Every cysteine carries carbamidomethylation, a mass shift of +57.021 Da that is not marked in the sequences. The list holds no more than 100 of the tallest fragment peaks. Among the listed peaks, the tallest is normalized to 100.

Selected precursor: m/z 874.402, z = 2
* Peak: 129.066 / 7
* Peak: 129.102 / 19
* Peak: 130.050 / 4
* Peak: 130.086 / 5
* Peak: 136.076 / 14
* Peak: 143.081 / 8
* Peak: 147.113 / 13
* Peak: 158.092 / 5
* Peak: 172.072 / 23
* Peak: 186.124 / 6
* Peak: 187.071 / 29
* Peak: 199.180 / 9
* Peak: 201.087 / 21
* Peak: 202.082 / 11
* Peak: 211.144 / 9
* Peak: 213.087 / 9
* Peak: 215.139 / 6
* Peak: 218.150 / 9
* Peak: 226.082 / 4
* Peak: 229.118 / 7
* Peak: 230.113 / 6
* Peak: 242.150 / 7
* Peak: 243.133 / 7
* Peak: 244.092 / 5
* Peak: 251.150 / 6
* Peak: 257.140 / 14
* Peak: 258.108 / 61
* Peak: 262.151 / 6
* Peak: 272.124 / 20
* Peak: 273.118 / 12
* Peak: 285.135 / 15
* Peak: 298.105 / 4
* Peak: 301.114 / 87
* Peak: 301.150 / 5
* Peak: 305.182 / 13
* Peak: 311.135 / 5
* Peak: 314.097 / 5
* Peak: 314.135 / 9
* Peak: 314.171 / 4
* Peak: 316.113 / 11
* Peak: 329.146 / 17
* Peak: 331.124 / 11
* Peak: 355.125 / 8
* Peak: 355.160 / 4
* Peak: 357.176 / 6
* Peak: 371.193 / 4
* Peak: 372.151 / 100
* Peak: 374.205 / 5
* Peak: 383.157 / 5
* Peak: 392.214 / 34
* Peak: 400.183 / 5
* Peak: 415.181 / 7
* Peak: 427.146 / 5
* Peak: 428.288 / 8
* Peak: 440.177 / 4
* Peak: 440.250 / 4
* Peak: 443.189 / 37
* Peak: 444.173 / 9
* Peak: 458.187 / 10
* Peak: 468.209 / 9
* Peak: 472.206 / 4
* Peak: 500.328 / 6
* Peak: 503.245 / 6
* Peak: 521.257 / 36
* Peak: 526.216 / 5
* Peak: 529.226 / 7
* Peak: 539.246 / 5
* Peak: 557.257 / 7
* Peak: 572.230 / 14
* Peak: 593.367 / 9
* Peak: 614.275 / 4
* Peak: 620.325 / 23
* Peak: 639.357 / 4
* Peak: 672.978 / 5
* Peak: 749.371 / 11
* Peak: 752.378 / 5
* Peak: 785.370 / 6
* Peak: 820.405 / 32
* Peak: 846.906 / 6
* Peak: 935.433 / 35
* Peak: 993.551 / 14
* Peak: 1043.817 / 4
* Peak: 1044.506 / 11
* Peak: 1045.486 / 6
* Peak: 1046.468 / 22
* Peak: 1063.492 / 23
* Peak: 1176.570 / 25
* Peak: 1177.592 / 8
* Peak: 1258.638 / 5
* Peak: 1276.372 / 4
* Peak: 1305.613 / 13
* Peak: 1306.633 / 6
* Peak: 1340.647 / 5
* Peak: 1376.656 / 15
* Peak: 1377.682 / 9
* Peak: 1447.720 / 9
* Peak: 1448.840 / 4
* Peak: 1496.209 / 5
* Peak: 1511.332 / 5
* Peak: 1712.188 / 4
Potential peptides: {"[Carbamyl]-AGEAAELQDAEVESSAK": "99%"}
Modifications: carbamylation on the N-terminus
Cleavages seen: 15 of 16
Protein's organism: Homo sapiens
Observed mass: 1746.789 Da
Fragment annotation: [(129.102, "y1-H2O"), (130.086, "y1-NH3"), (143.081, "int(AA)"), (147.113, "y1"), (172.072, "b2"), (187.071, "int(GE)"), (201.087, "int(EA)"), (215.139, "int(EL-CO)"), (218.150, "y2"), (229.118, "int(EV)"), (242.150, "int(LQ)"), (243.133, "int(EL)"), (244.092, "int(QD)"), (258.108, "int(GEA)"), (272.124, "int(EAA)"), (273.118, "a3"), (298.105, "int(DAE-H2O)"), (301.114, "b3"), (305.182, "y3"), (314.171, "int(AEL)"), (316.113, "int(DAE)"), (329.146, "int(GEAA)"), (357.176, "int(LQD)"), (371.193, "int(ELQ)"), (372.151, "b4"), (374.205, "y4-H2O"), (392.214, "y4"), (415.181, "int(DAEV)"), (443.189, "b5"), (444.173, "int(QDAE)"), (503.245, "y5-H2O"), (521.257, "y5"), (572.230, "b6"), (620.325, "y6"), (749.371, "y7"), (820.405, "y8"), (935.433, "y9"), (1045.486, "y10-H2O"), (1046.468, "y10-NH3"), (1063.492, "y10"), (1176.570, "y11"), (1305.613, "y12"), (1376.656, "y13")]

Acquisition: Species: Homo sapiens. Experimental condition: clinical group: histologically normal; time: adult; material: monocytes; extract: basic reversed-phase peptide fractionation; method: basic reversed-phase fractionation, LTQ Orbitrap Elite; fraction: 03. Cleaved with trypsin. Fragmentation by HCD.